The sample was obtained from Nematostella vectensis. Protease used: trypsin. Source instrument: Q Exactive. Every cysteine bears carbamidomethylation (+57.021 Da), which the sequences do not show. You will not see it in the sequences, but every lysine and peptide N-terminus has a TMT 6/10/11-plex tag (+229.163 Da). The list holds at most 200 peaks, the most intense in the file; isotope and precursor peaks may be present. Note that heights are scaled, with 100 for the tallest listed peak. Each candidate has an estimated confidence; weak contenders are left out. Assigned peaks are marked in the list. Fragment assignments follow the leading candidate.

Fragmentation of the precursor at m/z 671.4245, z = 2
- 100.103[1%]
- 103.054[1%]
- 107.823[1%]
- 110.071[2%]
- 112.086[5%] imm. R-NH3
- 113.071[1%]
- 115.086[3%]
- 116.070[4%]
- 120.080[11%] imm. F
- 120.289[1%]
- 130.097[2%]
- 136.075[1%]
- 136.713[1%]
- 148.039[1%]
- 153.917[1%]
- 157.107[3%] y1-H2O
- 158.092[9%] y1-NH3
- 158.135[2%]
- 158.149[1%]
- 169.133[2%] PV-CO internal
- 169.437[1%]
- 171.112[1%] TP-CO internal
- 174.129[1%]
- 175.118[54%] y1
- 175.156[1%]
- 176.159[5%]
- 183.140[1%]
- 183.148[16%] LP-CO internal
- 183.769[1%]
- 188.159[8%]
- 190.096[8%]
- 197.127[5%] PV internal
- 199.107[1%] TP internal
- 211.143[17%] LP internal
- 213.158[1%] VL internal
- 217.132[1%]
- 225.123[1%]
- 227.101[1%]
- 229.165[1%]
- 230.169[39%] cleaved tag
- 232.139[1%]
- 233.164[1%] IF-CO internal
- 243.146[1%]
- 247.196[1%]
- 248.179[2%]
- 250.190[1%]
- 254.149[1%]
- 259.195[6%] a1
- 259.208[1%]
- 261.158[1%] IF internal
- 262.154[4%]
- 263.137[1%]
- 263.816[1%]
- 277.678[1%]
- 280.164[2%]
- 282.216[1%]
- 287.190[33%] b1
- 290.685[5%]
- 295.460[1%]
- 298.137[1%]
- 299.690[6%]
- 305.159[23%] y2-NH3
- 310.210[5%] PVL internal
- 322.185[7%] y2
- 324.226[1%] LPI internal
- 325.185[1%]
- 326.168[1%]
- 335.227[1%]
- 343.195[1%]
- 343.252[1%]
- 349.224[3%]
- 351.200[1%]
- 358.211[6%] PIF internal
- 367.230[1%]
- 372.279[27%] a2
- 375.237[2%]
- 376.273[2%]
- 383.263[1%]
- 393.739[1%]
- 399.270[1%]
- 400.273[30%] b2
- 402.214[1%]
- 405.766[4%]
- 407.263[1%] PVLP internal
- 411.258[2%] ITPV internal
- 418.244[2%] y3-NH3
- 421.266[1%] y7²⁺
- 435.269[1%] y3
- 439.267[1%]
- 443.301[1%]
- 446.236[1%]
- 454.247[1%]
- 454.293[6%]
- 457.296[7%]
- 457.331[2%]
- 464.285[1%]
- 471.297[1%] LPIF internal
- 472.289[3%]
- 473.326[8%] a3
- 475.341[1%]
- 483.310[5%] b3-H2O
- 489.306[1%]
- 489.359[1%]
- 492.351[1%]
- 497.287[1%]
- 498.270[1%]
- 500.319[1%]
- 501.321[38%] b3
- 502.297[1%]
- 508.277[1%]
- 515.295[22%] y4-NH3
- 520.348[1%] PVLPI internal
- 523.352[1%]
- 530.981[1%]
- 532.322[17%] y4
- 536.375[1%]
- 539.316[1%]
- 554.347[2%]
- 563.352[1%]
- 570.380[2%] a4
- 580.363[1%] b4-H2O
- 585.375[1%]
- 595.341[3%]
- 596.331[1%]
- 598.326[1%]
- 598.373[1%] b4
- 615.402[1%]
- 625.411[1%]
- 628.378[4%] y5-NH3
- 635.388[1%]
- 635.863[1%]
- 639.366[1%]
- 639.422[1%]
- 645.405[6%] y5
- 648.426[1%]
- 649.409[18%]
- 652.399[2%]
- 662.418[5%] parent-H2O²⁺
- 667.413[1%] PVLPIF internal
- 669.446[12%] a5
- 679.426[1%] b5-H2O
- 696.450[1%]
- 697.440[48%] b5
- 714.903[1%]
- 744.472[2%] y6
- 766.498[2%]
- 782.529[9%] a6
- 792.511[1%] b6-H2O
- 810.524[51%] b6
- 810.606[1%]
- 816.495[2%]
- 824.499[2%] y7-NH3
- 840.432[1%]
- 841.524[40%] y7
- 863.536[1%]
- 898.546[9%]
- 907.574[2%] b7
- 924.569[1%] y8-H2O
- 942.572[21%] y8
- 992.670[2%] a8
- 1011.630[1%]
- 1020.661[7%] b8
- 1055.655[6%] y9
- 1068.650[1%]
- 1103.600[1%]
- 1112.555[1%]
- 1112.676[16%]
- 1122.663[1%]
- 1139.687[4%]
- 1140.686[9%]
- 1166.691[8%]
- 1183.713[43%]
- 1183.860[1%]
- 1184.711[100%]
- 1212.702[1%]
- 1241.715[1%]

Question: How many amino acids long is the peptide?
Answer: It has 10 residues.

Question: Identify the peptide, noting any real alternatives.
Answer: GITPVLPIFR (prob. 99%)

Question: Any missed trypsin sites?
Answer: Missed sites: 0.

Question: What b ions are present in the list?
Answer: b1, b2, b3, b4, b5, b6, b7 and b8.

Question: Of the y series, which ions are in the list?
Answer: y1, y2, y3, y4, y5, y6, y7, y8 and y9.

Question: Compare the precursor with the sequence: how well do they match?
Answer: The theoretical value, m/z 671.4264, yields a relative error of -2.9 ppm.